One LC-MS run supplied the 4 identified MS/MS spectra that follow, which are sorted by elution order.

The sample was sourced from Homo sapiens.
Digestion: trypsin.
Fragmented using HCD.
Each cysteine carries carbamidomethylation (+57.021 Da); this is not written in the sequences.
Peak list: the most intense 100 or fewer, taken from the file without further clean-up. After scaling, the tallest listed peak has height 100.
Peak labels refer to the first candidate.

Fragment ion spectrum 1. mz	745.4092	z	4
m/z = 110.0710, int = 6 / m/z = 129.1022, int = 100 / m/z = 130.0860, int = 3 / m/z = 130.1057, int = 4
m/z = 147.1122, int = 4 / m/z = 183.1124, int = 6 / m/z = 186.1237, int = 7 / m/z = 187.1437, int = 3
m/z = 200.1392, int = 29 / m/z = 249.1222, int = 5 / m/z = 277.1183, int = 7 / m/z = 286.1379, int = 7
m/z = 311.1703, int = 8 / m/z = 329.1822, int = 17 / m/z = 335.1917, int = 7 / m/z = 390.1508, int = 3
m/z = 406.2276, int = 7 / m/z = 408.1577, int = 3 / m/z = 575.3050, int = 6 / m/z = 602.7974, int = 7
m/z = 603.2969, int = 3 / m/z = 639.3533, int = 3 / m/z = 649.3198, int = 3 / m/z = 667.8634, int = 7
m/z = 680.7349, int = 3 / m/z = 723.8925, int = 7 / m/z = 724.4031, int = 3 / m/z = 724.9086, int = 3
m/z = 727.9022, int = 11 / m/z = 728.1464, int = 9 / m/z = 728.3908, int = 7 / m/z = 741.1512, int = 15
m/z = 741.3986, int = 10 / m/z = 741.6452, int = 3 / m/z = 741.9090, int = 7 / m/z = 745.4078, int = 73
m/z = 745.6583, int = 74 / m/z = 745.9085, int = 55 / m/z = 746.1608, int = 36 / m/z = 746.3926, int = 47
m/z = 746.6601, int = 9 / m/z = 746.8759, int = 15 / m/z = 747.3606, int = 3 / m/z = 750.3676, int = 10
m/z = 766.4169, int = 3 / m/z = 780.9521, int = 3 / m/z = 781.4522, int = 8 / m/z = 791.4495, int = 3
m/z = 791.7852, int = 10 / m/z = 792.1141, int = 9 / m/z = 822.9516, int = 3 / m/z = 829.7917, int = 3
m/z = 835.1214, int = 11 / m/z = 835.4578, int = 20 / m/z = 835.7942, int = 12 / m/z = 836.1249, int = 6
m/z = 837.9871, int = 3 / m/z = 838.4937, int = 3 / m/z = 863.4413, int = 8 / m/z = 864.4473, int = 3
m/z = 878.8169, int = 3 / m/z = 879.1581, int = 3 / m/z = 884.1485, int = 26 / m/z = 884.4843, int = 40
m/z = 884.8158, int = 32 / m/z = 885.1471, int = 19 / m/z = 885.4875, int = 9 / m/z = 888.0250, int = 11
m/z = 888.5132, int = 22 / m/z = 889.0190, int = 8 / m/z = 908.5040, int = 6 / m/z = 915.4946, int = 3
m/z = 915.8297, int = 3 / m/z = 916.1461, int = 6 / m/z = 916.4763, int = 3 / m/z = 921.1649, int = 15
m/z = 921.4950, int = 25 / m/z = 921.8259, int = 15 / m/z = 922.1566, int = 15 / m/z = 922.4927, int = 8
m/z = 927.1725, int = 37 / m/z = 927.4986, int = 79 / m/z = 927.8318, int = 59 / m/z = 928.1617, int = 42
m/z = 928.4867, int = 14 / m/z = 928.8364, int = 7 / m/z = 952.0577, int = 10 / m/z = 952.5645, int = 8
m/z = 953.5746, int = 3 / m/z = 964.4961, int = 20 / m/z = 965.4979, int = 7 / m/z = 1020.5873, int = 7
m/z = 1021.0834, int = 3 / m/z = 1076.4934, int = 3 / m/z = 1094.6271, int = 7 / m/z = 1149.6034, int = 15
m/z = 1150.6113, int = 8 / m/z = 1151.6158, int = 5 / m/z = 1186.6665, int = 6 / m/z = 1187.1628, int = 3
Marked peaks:
147.11,y1 +K
335.19,y3 +ST
406.23,y4 +A
649.32,y6 +NE
750.37,y7 +T
863.44,y8 +L
964.50,y9 +T
1149.60,y11 +GK
575.31,y11 2+
639.35,y12 2+ +K
667.86,y13 2+ +G
724.40,y14 2+ +L
780.95,y15 2+ +I
888.03,y17 2+ +TL
952.06,y18 2+ +K
1020.59,y19 2+ +H
680.73,y19 3+
1186.67,y22 2+ +ANF
791.45,y22 3+
835.12,y23 3+ +M
884.15,y24 3+ +F
927.17,y25 3+ +E
200.14,b2 +AK
329.18,b3 +E
1076.49,b9
602.80,b10 2+ +K
766.42,b13 2+ +TLI
822.95,b14 2+ +L
915.49,b16 2+ +GK
129.10,y1-H2O
130.09,y1-NH3
183.11,b2-NH3
311.17,b3-H2O
741.15,precursor-NH3 4+
745.41,precursor 4+
186.12,int(GK)
249.12,int(EF-CO)
277.12,int(EF)
408.16,int(EFM)
110.07,imm. H
130.11,y1-H2O M+1
603.30,b10 2+ M+1
724.91,y14 2+ M+1
741.40,precursor-NH3 4+ M+1
741.65,precursor-NH3 4+ M+2
745.66,precursor 4+ M+1
745.91,precursor 4+ M+2
746.16,precursor 4+ M+3
835.46,y23 3+ M+1
835.79,y23 3+ M+2
836.12,y23 3+ M+3
864.45,y8 M+1
884.48,y24 3+ M+1
884.82,y24 3+ M+2
885.15,y24 3+ M+3
927.50,y25 3+ M+1
927.83,y25 3+ M+2
928.16,y25 3+ M+3
952.56,y18 2+ M+1
965.50,y9 M+1
1021.08,y19 2+ M+1
1150.61,y11 M+1
1151.62,y11 M+2
1187.16,y22 2+ M+1
Top hit: AKEFMANFHKTLILGKGKTLTNEASTK (prob. 0.99)

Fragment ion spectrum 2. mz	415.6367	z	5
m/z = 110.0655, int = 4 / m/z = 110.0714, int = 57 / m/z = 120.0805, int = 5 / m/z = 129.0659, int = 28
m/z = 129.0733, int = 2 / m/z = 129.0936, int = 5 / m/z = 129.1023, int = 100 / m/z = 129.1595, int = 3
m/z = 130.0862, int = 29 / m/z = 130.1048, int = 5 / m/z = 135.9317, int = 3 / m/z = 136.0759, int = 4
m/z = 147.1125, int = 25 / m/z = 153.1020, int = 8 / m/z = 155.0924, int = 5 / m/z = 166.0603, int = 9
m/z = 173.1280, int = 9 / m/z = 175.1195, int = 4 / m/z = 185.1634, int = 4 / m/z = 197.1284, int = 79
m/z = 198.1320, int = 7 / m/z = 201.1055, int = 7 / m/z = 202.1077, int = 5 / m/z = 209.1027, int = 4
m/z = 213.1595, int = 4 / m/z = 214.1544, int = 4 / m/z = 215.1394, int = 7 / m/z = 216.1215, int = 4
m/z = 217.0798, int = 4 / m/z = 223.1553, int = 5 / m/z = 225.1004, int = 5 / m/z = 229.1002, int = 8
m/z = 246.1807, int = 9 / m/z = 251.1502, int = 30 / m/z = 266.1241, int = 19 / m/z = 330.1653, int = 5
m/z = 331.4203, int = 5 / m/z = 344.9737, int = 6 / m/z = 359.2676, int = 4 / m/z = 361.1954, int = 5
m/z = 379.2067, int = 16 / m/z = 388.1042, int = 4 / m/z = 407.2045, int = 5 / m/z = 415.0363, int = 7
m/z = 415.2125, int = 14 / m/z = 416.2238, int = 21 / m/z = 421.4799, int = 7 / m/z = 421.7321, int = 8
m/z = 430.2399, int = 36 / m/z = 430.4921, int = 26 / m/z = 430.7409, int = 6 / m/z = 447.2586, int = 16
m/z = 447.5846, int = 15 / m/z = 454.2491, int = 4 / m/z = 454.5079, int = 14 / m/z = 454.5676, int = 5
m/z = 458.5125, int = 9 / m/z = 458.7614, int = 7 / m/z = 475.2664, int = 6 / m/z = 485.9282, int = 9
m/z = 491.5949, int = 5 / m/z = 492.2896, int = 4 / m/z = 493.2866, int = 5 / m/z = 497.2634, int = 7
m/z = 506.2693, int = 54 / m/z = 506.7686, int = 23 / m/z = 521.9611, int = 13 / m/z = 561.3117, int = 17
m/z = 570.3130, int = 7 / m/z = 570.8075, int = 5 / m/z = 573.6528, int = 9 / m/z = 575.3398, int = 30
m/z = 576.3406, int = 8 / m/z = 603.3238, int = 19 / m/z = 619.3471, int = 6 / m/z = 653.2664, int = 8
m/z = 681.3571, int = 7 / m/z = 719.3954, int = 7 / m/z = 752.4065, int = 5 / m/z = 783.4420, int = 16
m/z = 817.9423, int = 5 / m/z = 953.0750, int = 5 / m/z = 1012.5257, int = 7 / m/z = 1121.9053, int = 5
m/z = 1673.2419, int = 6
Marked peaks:
147.11,y1 +K
246.18,y2 +V
359.27,y3 +L
575.34,y5 +SE
783.44,y7 +AH
506.27,y9 2+ +PM
570.31,y10 2+ +K
447.26,y12 3+ +SI
493.29,b4
129.10,y1-H2O
130.09,y1-NH3
497.26,y9-H2O 2+
561.31,y10-H2O 2+
475.27,b4-H2O
603.32,b5-H2O
458.76,b8-H2O 2+
215.14,a2
330.17,int(SEL)
379.21,int(IHQ)
110.07,imm. H
130.10,y1-H2O M+1
506.77,y9 2+ M+1
576.34,y5 M+1
Top hit: EIIHQLSIKPMAHSELVK at M+1 (prob. 0.90)

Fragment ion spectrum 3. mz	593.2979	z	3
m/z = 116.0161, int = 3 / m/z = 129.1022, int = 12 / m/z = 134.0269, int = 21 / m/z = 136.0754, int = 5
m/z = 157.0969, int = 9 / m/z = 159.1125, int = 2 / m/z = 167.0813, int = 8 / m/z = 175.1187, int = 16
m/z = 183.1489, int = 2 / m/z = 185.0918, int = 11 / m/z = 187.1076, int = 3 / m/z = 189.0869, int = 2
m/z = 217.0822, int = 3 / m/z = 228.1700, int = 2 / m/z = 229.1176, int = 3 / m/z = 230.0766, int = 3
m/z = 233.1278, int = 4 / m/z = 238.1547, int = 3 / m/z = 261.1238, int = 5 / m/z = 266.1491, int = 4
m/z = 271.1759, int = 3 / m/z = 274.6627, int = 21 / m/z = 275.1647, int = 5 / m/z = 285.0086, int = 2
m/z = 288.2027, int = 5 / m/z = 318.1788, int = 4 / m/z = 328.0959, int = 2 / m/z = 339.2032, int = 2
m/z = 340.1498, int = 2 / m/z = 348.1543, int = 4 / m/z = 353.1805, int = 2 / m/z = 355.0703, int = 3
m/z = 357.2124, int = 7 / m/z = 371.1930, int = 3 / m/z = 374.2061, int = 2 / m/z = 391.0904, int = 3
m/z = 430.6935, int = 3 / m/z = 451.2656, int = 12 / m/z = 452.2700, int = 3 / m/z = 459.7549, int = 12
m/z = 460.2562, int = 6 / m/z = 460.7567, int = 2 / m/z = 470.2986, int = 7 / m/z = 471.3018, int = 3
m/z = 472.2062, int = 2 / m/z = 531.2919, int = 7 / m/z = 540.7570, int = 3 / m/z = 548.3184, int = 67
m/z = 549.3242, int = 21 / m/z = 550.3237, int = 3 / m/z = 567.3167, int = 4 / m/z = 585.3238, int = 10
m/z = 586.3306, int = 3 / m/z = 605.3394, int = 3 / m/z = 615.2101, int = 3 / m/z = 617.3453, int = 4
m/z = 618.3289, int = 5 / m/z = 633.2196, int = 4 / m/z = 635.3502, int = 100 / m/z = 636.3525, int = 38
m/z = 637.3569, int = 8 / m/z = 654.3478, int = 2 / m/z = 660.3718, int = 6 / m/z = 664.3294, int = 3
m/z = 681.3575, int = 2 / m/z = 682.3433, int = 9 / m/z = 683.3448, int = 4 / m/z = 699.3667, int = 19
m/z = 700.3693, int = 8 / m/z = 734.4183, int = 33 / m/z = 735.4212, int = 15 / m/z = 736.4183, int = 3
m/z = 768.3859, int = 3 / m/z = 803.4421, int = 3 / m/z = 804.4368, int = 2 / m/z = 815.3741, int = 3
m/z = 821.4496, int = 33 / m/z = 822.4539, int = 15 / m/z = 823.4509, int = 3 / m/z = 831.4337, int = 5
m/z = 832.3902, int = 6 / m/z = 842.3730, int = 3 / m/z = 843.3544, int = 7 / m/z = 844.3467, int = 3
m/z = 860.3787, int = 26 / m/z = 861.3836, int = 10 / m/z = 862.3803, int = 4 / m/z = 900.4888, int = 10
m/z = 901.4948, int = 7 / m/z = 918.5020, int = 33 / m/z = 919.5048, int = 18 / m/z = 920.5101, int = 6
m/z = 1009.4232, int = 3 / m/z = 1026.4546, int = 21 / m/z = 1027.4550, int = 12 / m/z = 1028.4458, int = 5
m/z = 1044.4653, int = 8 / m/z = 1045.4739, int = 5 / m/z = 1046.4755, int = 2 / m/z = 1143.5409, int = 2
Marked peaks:
175.12,y1 +R
288.20,y2 +L
451.27,y3 +Y
548.32,y4 +P
274.66,y4 2+
635.35,y5 +S
318.18,y5 2+
734.42,y6 +V
821.45,y7 +S
918.50,y8 +P
459.75,y8 2+
228.17,b2 +KV
357.21,b3 +E
470.30,b4 +L
585.32,b5 +D
860.38,b7 +N[Deamidated]C
430.69,b7 2+
1044.47,b9 +PS
1143.54,b10 +V
271.18,y2-NH3
531.29,y4-NH3
266.15,y4-NH3 2+
617.35,y5-H2O
618.33,y5-NH3
803.44,y7-H2O
900.49,y8-H2O
339.20,b3-H2O
567.32,b5-H2O
682.34,b6-H2O
842.37,b7-H2O
843.35,b7-NH3
1026.45,b9-H2O
832.39,a7
157.10,int(PS-CO)
159.11,int(SV-CO)
167.08,int(PS-H2O)
185.09,int(PS)
187.11,int(SV)
229.12,int(VE)
233.13,int(PY-CO)
261.12,int(PY)
348.15,int(SPY)
371.19,int(PSVS)
374.21,int(PYL)
391.09,int(DN[Deamidated]C)
136.08,imm. Y
275.16,y4 2+ M+1
452.27,y3 M+1
460.26,y8 2+ M+1
460.76,y8 2+ M+2
471.30,b4 M+1
549.32,y4 M+1
550.32,y4 M+2
586.33,b5 M+1
636.35,y5 M+1
637.36,y5 M+2
683.34,b6-H2O M+1
735.42,y6 M+1
736.42,y6 M+2
822.45,y7 M+1
823.45,y7 M+2
861.38,b7 M+1
862.38,b7 M+2
901.49,y8-H2O M+1
919.50,y8 M+1
920.51,y8 M+2
1027.46,b9-H2O M+1
1045.47,b9 M+1
1046.48,b9 M+2
Top hit: KVELDN[Deamidated]CPSVSPYLR (prob. 0.99)

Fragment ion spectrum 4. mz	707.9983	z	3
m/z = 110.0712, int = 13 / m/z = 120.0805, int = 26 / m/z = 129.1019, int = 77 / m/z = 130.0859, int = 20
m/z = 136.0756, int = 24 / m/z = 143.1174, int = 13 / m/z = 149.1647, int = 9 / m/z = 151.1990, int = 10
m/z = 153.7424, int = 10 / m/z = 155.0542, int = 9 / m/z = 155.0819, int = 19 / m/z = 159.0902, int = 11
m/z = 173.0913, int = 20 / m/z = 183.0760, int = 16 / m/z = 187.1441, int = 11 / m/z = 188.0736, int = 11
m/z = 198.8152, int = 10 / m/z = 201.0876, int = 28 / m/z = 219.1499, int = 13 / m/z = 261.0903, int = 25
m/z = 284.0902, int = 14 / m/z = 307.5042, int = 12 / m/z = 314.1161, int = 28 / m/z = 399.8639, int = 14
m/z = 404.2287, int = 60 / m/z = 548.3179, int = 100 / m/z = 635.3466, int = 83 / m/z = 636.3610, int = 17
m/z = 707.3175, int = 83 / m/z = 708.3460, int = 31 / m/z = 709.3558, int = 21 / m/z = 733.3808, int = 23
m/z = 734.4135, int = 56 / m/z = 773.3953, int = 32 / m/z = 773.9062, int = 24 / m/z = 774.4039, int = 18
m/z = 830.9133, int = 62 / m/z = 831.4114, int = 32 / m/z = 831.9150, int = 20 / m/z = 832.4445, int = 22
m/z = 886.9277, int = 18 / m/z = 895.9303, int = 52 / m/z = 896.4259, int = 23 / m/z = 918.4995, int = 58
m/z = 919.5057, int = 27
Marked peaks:
404.23,y3 +WAK
733.38,y6 +TLD
832.44,y7 +V
773.40,y14 2+
830.91,y15 2+ +D
201.09,b2 +EA
129.10,y1-H2O
130.09,y1-NH3
886.93,y16-NH3 2+
183.08,b2-H2O
314.12,b3-H2O
173.09,a2
159.09,imm. W
831.41,y15 2+ M+1
831.92,y15 2+ M+2
Top hit: EAMEDGEIDGNKVTLDWAK at M+1 (prob. 0.90)